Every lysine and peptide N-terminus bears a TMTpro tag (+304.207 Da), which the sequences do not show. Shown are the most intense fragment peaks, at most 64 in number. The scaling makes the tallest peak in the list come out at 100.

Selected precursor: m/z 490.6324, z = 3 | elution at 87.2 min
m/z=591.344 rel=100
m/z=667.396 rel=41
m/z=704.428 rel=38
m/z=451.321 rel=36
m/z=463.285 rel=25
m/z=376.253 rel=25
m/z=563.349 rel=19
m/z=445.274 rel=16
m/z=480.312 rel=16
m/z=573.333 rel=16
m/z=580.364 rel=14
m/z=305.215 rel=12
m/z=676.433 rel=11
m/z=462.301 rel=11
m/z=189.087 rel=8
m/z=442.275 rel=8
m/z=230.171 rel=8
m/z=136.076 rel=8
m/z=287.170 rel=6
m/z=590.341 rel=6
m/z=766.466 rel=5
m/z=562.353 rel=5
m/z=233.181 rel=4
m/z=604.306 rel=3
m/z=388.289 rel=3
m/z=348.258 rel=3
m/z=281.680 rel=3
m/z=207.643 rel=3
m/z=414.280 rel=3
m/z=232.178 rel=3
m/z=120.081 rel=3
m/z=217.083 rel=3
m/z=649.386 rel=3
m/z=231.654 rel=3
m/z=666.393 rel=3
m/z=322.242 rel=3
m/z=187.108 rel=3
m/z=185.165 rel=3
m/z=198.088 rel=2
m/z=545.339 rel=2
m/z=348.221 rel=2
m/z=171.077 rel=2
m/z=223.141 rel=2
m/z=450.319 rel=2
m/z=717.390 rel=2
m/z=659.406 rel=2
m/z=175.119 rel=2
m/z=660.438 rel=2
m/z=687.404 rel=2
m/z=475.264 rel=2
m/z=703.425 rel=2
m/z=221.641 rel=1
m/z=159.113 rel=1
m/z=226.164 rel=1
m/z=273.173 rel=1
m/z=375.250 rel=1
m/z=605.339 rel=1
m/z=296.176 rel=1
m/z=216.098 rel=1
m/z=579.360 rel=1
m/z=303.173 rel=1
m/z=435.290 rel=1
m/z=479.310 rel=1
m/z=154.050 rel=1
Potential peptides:
1. ASQLVSEK - almost certain, 99%
Mods: only the fixed ones | Calculated monoisotopic mass: 1468.8746 Da | Mass error: +0.5 ppm | Explained intensity: 75% | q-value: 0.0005 | Source protein: Endophilin-A2 (Sh3gl1, Q62419) | Residues: 13-20 | Neutral mass: 1468.875 Da
Assignments:
159.113: internal VS-28
187.108: internal VS
189.087: internal SE-28
198.088: internal SQ-18
216.098: internal SQ
217.083: internal SE
226.164: y1^2+
281.680: y2-18^2+
305.215: cleaved tag
348.258: a1
376.253: b1
435.290: a2
445.274: b2-18
451.321: y1
463.285: b2
562.353: y2-18
563.349: a3
573.333: b3-18
580.364: y2
591.344: b3
649.386: y3-18
667.396: y3
676.433: a4
687.404: b4-17
704.428: b4
766.466: y4

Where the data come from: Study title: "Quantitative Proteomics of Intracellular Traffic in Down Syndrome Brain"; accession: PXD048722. Organism(s): Mus musculus. Experimental condition: strain: Ts65Dn x B6C3F1 offspring; material: cerebral cortex synaptic fraction; extract: Triton-insoluble synaptic fraction. The digestion used trypsin. Mass spectrometer: Orbitrap Fusion.